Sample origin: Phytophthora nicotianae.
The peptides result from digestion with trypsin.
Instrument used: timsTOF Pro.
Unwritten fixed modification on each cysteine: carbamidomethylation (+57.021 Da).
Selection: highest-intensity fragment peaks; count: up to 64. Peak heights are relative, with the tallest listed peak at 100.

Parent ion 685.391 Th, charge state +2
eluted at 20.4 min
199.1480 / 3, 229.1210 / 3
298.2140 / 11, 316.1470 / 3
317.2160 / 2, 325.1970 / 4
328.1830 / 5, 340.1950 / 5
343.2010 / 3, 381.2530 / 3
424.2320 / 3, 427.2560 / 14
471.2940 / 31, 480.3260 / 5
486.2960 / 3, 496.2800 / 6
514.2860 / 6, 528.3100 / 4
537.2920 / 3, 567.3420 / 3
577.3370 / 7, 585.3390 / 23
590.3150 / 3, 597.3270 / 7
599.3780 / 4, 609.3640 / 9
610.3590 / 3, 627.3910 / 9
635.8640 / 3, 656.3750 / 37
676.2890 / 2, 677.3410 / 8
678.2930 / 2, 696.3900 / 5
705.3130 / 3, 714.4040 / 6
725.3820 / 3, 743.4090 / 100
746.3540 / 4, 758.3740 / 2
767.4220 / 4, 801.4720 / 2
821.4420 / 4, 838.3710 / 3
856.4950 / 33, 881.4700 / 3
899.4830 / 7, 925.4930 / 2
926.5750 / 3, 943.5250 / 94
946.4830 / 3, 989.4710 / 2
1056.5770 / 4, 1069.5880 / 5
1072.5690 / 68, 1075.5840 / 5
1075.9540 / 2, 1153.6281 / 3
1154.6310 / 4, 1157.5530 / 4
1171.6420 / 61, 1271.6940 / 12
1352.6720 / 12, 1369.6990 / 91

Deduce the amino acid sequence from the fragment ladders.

Since the precursor at m/z 685.391 has charge 2+, its neutral mass is 1368.767 Da.

For the y series, read from the C-terminus and start from water plus a proton (19.018):
y(n) 317.2160: +298.1982 = a gap, left open
y(n) 471.2940: +154.0780 = a gap (could be G + P, in either order)
y(n) 585.3390: +114.0450 = N
y(n) 656.3750: +71.0360 = A
y(n) 743.4090: +87.0340 = S
y(n) 856.4950: +113.0860 = L/I
y(n) 943.5250: +87.0300 = S
y(n) 1072.5690: +129.0440 = E
y(n) 1171.6420: +99.0730 = V
Delta (MH+ - last y): 198.13 = possibly V + V

Take a proton (1.007) as the start and read the b series from the N-terminus:
b2 199.1480: +198.1407 = possibly V + V
b3 298.2140: +99.0660 = V
b4 427.2560: +129.0420 = E
b5 514.2860: +87.0300 = S
b7 714.4040: +200.1180 = a gap (could be L/I + S, or T + V, in either order)
b9 899.4830: +185.0790 = a gap (could be A + N, or G + Q, in either order)

Reading, N- to C-terminus: <198.1407>VESLSAN<154.0780><298.1982> (unresolved stretches are given as masses). I and L are not distinguished.

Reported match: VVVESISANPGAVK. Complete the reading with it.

The gap of 198.1407 is VV, calculated 198.137.
The gap of 154.0780 is PG, calculated 154.074.
The gap of 298.1982 is AVK, calculated 298.200.
Its calculated mass is 1368.761 Da, and the precursor gives 1368.767.

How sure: 0.99
Peak annotations:
317.2160 → y3
471.2940 → y5
585.3390 → y6
656.3750 → y7
743.4090 → y8
856.4950 → y9
943.5250 → y10
1072.5690 → y11
1171.6420 → y12
635.8640 → y13^2+
199.1480 → b2
298.2140 → b3
427.2560 → b4
514.2860 → b5
714.4040 → b7
899.4830 → b9
1153.6281 → y12-H2O
496.2800 → b5-H2O
609.3640 → b6-H2O
696.3900 → b7-H2O
767.4220 → b8-H2O
881.4700 → b9-H2O
486.2960 → a5
229.1210 → int(VE)
1154.6310 → y12-H2O isotope